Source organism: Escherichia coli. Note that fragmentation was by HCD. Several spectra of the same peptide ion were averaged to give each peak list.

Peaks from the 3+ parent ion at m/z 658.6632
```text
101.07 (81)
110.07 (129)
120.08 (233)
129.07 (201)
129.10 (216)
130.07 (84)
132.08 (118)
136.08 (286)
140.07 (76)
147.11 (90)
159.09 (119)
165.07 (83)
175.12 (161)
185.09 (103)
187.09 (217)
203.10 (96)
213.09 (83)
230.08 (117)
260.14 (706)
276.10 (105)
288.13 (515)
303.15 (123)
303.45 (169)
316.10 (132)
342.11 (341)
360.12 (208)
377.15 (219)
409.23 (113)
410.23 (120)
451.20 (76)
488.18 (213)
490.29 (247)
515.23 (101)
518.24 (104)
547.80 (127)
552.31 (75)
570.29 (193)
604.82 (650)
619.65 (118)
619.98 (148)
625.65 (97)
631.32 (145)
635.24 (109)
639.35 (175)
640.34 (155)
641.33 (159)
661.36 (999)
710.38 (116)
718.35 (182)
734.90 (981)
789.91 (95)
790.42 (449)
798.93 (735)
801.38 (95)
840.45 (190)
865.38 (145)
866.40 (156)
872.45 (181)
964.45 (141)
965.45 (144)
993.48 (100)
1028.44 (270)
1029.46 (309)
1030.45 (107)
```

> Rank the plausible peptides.
ETM[Oxidation]QFLNDRLASYLTR
Confidence in the match: firm

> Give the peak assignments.
y11 2+ at 661.36, y12 2+ at 734.90, y13 2+ at 798.93, y10 2+ at 604.82, y13-NH3 2+ at 790.42, Y immonium at 136.08, y8 2+ at 490.29, F immonium at 120.08, internal TM[Oxidation]Q at 377.15, b4-H2O at 488.18, b3-H2O at 360.12, y14-CH4SO 2+ at 840.45, y14 2+ at 872.45, y5 at 639.35, y1 at 175.12, y9 2+ at 547.80, internal ND at 230.08, y6 at 710.38, b5-H2O at 635.24, internal M[Oxidation]Q at 276.10, a2 at 203.10, b2-H2O at 213.09, Q immonium at 101.07, y4 at 552.31

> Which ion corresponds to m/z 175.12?
The signal at m/z 175.12 is annotated y1: the last residue (R), charge 1+.

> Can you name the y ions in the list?
y1, y4, y5, y6, y8, y9, y10, y11, y12, y13 and y14.